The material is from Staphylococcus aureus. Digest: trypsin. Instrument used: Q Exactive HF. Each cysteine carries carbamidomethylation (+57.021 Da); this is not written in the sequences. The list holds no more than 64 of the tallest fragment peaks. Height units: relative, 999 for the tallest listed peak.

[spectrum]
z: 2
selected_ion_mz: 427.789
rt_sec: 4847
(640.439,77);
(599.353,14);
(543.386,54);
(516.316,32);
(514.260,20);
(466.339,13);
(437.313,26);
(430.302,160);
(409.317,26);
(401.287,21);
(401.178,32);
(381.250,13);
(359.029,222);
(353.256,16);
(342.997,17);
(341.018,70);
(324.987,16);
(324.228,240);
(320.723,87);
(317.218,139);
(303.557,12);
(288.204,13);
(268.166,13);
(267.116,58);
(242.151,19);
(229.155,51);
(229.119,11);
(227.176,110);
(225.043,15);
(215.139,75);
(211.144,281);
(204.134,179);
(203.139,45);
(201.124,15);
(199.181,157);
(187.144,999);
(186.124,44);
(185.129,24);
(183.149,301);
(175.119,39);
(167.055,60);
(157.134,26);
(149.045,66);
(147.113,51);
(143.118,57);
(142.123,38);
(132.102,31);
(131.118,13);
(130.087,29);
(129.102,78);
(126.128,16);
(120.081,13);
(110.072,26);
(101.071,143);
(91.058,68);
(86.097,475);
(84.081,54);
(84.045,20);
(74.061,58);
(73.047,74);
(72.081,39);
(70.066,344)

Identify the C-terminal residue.
The residue is lysine (K).

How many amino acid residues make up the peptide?
Length: 8 residues.

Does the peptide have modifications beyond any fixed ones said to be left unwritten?
No reportable modification.

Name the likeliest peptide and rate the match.
  TLPILLGK (99%)

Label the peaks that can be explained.
y1 = 147.113 | y2 = 204.134 | y3 = 317.218 | y4 = 430.302 | y5 = 543.386 | y6 = 640.439 | y6++ = 320.723 | b2 = 215.139 | y1-H2O = 129.102 | y1-NH3 = 130.087 | y2-H2O = 186.124 | a1 = 74.061 | a2 = 187.144 | int(LP-CO) = 183.149 | int(IL-CO) = 199.181 | int(LP) = 211.144 | int(IL) = 227.176 | int(LPI) = 324.228 | int(LPIL) = 437.313 | imm. P = 70.066 | imm. K-NH3 = 84.081 | imm. L/I = 86.097

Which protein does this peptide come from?
1,4-dihydroxy-2-naphthoate octaprenyltransferase (menA, A0A641AA84), residues 216 to 223 (shared; other genes: 1).